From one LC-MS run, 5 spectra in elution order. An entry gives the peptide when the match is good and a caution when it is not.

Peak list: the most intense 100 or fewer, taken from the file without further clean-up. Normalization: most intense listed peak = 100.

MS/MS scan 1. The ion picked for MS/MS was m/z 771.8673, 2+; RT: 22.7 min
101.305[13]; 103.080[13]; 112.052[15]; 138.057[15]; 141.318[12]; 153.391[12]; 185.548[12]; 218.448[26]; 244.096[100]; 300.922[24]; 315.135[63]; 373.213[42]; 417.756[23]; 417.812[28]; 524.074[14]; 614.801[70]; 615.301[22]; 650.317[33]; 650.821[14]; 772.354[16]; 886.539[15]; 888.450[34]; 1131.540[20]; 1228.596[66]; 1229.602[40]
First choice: NEAPDQSTAQQPEK (confidence 90%)
Intensity explained: 68%
Backbone bonds with an ion: 5 of 13
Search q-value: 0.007
Measured neutral mass: 1541.720 Da
Order not fixed by the main ion series: N1-E2, D5-Q6, S7-Q11, P12-K14
Ions assigned: 373.213 y(3) | 888.450 y(8) | 1131.540 y(10) | 1228.596 y(11) | 614.801 y(11)++ | 650.317 y(12)++ | 244.096 b(2) | 315.135 b(3) | 615.301 y(11)++ isotope | 650.821 y(12)++ isotope | 1229.602 y(11) isotope

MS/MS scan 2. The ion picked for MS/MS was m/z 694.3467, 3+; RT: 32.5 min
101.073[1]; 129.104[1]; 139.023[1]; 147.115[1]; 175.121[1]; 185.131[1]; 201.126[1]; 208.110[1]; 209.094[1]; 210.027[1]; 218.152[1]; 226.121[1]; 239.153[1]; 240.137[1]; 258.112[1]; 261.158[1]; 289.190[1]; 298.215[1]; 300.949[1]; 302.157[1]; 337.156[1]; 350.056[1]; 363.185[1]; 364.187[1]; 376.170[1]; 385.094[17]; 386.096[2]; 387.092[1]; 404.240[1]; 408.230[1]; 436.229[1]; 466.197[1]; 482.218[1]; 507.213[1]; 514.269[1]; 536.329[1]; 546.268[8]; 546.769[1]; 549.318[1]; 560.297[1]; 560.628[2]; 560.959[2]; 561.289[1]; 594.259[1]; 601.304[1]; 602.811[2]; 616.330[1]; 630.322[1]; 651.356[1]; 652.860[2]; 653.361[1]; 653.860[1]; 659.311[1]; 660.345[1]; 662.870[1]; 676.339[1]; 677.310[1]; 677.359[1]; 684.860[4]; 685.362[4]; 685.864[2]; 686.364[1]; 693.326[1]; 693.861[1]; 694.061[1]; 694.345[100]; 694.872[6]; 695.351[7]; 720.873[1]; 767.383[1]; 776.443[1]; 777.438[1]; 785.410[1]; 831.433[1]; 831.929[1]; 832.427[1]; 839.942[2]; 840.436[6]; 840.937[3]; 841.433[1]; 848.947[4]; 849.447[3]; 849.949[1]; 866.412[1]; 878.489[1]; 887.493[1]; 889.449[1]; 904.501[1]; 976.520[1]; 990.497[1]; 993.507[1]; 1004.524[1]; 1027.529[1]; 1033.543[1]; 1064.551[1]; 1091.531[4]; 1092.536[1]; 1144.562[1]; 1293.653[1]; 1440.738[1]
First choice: no peptide assigned
Measured neutral mass: 2080.018 Da

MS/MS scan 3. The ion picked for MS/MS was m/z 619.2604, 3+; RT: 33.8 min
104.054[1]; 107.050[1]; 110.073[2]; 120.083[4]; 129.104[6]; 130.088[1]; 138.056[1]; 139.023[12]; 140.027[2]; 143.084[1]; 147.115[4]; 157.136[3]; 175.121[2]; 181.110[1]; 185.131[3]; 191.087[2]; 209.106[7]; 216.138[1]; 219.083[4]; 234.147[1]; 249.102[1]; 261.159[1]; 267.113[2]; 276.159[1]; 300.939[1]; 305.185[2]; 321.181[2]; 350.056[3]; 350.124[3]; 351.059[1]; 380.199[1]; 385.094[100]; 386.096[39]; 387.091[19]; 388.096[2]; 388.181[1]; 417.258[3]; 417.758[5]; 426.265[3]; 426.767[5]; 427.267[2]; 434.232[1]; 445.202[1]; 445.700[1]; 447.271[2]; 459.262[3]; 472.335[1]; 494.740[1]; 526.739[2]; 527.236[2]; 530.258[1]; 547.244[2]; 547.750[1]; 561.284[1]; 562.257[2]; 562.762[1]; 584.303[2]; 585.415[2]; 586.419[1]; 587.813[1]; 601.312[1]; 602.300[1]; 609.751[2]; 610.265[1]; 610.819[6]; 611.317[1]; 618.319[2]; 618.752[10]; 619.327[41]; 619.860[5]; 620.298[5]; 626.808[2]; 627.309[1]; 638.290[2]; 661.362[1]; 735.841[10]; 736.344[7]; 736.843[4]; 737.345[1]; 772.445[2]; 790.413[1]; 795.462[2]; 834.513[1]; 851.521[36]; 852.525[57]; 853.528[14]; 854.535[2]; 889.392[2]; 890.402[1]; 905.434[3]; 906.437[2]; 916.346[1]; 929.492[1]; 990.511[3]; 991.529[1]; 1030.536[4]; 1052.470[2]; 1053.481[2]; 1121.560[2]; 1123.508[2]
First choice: unknown
Measured neutral mass: 1854.759 Da

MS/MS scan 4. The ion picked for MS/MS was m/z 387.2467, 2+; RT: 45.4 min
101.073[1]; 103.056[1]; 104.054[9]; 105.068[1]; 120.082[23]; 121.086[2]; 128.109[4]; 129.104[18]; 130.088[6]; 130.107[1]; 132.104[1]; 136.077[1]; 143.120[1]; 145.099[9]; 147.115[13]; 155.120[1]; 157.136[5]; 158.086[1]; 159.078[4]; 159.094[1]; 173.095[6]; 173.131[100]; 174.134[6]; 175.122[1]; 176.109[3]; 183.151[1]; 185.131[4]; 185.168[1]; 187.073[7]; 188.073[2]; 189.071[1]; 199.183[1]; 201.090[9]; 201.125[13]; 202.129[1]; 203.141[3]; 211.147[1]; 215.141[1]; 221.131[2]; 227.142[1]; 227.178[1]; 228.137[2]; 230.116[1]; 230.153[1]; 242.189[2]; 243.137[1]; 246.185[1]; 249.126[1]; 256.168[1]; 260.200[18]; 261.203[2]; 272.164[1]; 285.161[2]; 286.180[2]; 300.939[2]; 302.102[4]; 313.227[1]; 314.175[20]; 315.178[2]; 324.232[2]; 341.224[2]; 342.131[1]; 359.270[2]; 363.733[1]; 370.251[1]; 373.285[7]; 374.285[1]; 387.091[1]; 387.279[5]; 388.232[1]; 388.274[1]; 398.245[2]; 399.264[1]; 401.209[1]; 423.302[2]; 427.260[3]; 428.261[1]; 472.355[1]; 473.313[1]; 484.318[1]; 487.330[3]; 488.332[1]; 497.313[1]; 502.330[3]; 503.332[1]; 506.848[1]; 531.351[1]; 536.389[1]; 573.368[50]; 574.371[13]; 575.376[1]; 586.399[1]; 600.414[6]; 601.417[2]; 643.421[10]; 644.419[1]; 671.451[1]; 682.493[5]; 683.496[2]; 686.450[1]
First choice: SIAEILK (confidence 95%)
Intensity explained: 66%
Backbone bonds with an ion: 6 of 6
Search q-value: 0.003
Measured neutral mass: 772.479 Da
Order not fixed by the main ion series: none
Ions assigned: 147.115 y(1) | 260.200 y(2) | 373.285 y(3) | 502.330 y(4) | 573.368 y(5) | 686.450 y(6) | 201.125 b(2) | 272.164 b(3) | 401.209 b(4) | 129.104 y(1)-H2O | 130.088 y(1)-NH3 | 242.189 y(2)-H2O | 484.318 y(4)-H2O | 173.131 a(2) | 157.136 IA-CO internal | 173.095 AE-CO internal | 185.131 IA internal | 199.183 IL-CO internal | 201.090 AE internal | 215.141 EI-CO internal | 227.178 IL internal | 243.137 EI internal | 314.175 IAE internal | 427.260 IAEI internal | 130.107 y(1)-H2O isotope | 174.134 a(2) isotope | 202.129 b(2) isotope | 261.203 y(2) isotope | 315.178 IAE internal isotope | 374.285 y(3) isotope | 428.261 IAEI internal isotope | 503.332 y(4) isotope | 574.371 y(5) isotope | 575.376 y(5) 2nd isotope
Probably mixed in: MGLNLVK [z=2] - 189.071 b(2) | 246.185 y(2) | 359.270 y(3) | 473.313 y(4) | 586.399 y(5) | 643.421 y(6)

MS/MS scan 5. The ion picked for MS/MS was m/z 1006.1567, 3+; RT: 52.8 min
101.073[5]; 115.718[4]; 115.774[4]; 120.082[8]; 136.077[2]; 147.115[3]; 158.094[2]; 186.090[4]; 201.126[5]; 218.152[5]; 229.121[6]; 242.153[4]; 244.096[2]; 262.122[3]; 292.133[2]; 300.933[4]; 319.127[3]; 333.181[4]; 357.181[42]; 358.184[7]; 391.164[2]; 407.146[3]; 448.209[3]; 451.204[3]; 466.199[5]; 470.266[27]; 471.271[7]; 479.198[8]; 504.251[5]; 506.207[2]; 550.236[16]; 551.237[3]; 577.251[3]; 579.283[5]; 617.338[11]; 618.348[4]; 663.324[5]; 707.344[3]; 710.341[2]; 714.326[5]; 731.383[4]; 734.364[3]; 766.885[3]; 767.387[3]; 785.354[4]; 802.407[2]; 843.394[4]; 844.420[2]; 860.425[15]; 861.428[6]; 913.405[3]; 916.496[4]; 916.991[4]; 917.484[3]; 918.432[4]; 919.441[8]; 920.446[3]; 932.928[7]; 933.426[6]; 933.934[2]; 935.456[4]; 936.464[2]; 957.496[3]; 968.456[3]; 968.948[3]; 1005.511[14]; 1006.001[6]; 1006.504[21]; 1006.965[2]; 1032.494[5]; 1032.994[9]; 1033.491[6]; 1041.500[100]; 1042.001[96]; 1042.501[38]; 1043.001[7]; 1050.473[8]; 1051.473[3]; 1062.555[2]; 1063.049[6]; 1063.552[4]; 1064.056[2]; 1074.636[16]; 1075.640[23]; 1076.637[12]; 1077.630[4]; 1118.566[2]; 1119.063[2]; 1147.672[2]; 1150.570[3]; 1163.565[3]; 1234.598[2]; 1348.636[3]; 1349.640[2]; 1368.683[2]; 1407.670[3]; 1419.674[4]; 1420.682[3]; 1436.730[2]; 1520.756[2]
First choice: none found
Measured neutral mass: 3015.448 Da

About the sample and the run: Recorded for this sample: material: bacterial cells; medium: meat simulation medium; time: exponential growth phase. Peptides were produced with trypsin as the protease. Instrument: Q Exactive HF-X; fragmentation: HCD.